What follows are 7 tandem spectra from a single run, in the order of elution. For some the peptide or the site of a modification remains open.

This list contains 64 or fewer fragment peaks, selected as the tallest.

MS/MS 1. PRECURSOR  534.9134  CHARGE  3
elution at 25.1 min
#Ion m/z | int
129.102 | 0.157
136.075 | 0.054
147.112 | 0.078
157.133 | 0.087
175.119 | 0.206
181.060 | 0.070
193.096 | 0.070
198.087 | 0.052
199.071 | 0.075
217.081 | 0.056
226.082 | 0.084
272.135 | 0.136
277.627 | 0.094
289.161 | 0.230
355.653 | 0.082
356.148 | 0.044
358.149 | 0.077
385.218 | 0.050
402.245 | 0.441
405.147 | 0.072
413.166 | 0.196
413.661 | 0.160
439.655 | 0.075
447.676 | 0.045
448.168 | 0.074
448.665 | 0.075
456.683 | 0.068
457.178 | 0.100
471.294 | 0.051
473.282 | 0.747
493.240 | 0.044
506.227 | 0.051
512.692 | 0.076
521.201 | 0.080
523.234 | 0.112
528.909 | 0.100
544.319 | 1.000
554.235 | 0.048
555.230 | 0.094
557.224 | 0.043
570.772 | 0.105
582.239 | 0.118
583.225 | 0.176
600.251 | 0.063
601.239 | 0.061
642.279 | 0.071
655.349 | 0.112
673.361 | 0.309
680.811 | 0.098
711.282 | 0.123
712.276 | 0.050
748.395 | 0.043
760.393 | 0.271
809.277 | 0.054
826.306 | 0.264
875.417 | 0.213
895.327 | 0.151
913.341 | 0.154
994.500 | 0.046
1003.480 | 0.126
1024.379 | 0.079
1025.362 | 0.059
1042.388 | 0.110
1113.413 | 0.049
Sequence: QNYH[Carbamidomethyl]QDSEAAINR (prob. 50%); or [Carbamidomethyl]-QNYHQDSEAAINR (prob. 10%)
Same sequence; the site is what is uncertain.
Observed mass: 1601.718 Da
Assigned peaks (first sequence): 136.075 (imm(Y)) | 175.119 (y1) | 199.071 (internal SE-H2O) | 217.081 (internal SE) | 226.082 (b2-NH3) | 272.135 (y2-NH3) | 289.161 (y2) | 355.653 (b5-H2O++) | 356.148 (b5-NH3++) | 358.149 (internal YH[Carbamidomethyl]) | 385.218 (y3-NH3) | 402.245 (y3) | 413.166 (b6-H2O++) | 413.661 (b6-NH3++) | 456.683 (b7-H2O++) | 457.178 (b7-NH3++) | 473.282 (y4) | 493.240 (y9-H2O++) | 521.201 (b8-H2O++) | 528.909 (p-H2O+++) | 544.319 (y5) | 582.239 (b4-H2O) | 583.225 (b4-NH3) | 600.251 (b4) | 601.239 (internal YH[Carbamidomethyl]QD) | 655.349 (y6-H2O) | 673.361 (y6) | 680.811 (y11++) | 711.282 (b5-NH3) | 760.393 (y7) | 826.306 (b6-NH3) | 875.417 (y8) | 913.341 (b7-NH3) | 1003.480 (y9) | 1042.388 (b8-NH3) | 1113.413 (b9-NH3)

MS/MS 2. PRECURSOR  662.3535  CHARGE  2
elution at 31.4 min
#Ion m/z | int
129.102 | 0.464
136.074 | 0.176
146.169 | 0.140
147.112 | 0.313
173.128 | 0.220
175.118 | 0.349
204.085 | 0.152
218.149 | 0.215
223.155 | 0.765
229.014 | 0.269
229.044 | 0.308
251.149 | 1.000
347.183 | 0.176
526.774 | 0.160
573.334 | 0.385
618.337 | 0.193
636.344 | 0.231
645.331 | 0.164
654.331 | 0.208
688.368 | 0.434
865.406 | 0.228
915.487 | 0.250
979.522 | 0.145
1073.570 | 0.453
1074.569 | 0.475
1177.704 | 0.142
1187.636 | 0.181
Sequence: HLNATVN[Deamidated]NLQAK (prob. 85%); or HLNATVNN[Deamidated]LQAK (prob. 15%)
Same sequence; the site is what is uncertain.
Elemental formula: C56H94N18O19
Mass error: -1.4 ppm
Intensity explained: 48%
Observed mass: 1322.692 Da
Assigned peaks (first sequence): 129.102 (y1-H2O) | 147.112 (y1) | 218.149 (y2) | 223.155 (a2) | 251.149 (b2) | 347.183 (b3-H2O) | 573.334 (y5) | 618.337 (b6-H2O) | 636.344 (b6) | 865.406 (b8)

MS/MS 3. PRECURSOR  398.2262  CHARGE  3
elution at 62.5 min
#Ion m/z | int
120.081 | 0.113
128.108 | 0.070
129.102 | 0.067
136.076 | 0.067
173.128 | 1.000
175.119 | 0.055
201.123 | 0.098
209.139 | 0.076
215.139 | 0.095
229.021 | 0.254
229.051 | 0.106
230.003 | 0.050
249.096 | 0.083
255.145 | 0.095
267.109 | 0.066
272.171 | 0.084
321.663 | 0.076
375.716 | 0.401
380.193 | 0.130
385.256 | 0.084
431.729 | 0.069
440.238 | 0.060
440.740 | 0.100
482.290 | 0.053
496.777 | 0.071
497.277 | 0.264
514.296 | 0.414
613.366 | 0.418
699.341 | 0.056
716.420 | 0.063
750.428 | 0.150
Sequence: SLLEHVELPR (prob. 99%)
Elemental formula: C53H89N15O16
Mass error: -3.7 ppm
Intensity explained: 74%
Observed mass: 1191.657 Da
Assigned peaks: 173.128 (a2) | 175.119 (y1) | 201.123 (b2) | 249.096 (internal EH-H2O) | 255.145 (y2-NH3) | 267.109 (internal EH) | 272.171 (y2) | 375.716 (y6++) | 380.193 (internal LEH) | 385.256 (y3) | 431.729 (y7-NH3++) | 440.238 (y7++) | 496.777 (y8++) | 497.277 (y4-NH3) | 514.296 (y4) | 613.366 (y5) | 750.428 (y6)

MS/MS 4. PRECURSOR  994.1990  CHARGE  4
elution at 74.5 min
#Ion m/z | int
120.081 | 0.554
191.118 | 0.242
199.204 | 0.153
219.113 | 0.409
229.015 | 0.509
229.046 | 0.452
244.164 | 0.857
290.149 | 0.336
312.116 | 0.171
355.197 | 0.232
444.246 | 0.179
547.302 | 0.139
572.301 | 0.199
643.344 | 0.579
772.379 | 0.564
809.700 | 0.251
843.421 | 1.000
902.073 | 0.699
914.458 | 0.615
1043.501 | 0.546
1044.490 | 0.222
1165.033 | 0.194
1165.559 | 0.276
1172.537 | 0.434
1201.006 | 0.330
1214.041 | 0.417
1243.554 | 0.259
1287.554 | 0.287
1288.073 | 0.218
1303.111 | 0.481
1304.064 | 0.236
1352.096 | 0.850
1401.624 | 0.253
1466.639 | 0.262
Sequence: FAALEQPEVERRPS[Phospho]PHDEEEFEVEEAAEAQAEPK (prob. 55%)
Observed mass: 3972.767 Da
Assigned peaks: 120.081 (imm(F)) | 191.118 (a2) | 219.113 (b2) | 244.164 (y2) | 290.149 (b3) | 355.197 (y3-H2O) | 444.246 (y4) | 572.301 (y5) | 643.344 (y6) | 772.379 (y7) | 809.700 (b20+++) | 843.421 (y8) | 914.458 (y9) | 1043.501 (y10) | 1165.033 (b20-H3PO4++) | 1172.537 (y11) | 1214.041 (b20++) | 1287.554 (b21++) | 1303.111 (b22-H3PO4++) | 1352.096 (b22++) | 1401.624 (b23++)

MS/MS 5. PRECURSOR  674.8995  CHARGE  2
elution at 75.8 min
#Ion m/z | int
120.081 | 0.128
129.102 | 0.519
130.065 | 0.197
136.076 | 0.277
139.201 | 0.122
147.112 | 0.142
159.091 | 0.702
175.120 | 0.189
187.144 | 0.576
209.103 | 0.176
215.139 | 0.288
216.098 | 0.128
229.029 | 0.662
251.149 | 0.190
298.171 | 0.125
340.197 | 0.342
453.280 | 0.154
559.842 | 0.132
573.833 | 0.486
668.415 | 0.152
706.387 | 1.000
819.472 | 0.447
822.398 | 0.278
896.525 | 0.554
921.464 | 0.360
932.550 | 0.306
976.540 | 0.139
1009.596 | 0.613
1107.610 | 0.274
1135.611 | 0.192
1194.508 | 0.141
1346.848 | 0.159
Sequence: KLNQALLDLHAL (prob. 90%)
Elemental formula: C61H105N17O17
Mass error: -2.2 ppm
Intensity explained: 27%
Observed mass: 1347.784 Da
Assigned peaks: 340.197 (y3) | 453.280 (y4) | 573.833 (b10++) | 668.415 (b6) | 896.525 (b8) | 976.540 (y9-NH3) | 1009.596 (b9) | 1107.610 (y10)

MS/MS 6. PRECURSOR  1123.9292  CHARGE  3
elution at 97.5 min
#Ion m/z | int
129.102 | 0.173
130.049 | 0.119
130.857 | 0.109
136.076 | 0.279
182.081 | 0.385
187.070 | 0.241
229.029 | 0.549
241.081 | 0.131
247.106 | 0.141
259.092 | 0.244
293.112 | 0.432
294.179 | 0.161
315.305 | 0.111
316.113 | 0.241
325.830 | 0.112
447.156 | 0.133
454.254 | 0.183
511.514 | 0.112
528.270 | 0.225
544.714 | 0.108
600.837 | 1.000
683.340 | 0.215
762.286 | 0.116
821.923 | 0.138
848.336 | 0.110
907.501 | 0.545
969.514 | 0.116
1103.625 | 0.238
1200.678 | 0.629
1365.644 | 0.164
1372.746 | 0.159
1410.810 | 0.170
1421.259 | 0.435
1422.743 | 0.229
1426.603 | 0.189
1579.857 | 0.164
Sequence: LPSTEPPPQGRPEFWAPAPLPPVPPPVPSGTR at M+1 (prob. 60%)
Observed mass: 3368.766 Da (M+1 peak)
Assigned peaks: 294.179 (internal PPV) | 454.254 (y9++) | 528.270 (b5) | 600.837 (y12++) | 907.501 (y9) | 1103.625 (y11) | 1200.678 (y12) | 1372.746 (y26++) | 1410.810 (y14) | 1421.259 (y27++)

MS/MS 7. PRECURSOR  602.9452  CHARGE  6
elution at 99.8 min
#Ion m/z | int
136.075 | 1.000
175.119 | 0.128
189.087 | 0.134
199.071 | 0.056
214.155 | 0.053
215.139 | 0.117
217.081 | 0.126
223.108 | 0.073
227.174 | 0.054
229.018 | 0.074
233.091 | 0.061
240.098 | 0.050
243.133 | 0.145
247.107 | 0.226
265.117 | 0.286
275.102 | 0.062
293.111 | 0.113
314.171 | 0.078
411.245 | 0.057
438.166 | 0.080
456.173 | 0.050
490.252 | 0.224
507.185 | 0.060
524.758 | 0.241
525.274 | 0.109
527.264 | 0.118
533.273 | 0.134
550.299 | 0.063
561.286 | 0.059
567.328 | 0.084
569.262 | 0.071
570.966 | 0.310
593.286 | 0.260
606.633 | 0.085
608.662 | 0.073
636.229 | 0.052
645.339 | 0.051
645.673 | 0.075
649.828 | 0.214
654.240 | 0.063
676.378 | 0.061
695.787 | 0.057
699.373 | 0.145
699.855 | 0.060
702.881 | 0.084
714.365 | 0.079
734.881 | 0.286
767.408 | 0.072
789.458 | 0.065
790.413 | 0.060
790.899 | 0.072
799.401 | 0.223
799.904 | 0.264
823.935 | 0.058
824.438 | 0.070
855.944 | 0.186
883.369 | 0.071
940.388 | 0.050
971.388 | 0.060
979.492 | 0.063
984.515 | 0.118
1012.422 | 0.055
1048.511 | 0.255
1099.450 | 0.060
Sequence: EYYSEADASHC[Carbamidomethyl]IQQILEAVLH[Oxidation]C[Carbamidomethyl]HQM[Oxidation]GVVHR (prob. 15%); or EYYSEADASH[Oxidation]C[Carbamidomethyl]IQQILEAVLHC[Carbamidomethyl]HQM[Oxidation]GVVHR (prob. 15%)
Same sequence; the site is what is uncertain.
Observed mass: 3611.628 Da
Assigned peaks (first sequence): 136.075 (imm(Y)) | 175.119 (y1) | 265.117 (a2) | 275.102 (b2-H2O) | 293.111 (b2) | 314.171 (internal LEA) | 411.245 (y3) | 438.166 (b3-H2O) | 456.173 (b3) | 490.252 (y8++) | 567.328 (y5) | 606.633 (y15+++) | 654.240 (b5-H2O) | 714.365 (y6) | 767.408 (y19+++) | 979.492 (y8)

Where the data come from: The analysed material came from Homo sapiens. Sample conditions: material: frontal cortex; clinical group: Alzheimer's disease. The proteins were cleaved with trypsin. Measured on Orbitrap Eclipse (HCD).